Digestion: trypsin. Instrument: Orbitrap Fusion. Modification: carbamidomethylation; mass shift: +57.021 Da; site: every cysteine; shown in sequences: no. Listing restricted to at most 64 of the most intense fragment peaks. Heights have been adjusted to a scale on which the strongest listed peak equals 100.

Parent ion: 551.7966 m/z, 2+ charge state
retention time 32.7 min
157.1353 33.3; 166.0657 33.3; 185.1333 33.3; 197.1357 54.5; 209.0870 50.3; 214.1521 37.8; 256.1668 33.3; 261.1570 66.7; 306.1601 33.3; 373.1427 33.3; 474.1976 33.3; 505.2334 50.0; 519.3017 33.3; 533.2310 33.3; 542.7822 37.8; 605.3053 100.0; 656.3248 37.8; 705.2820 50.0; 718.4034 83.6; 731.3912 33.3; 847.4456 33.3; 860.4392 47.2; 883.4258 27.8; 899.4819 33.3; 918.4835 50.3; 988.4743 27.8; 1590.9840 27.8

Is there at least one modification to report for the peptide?
None to report.

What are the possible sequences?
{"LAAEILCQGK": 0.99}

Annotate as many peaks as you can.
mz,ion
605.3053,y5
718.4034,y6
847.4456,y7
918.4835,y8
185.1333,b2
256.1668,b3
899.4819,b8
157.1353,a2

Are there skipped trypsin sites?
Missed sites: 0.

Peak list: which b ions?
b2, b3 and b8.

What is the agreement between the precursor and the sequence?
With a calculated m/z of 551.7999, the error comes to -6.0 ppm.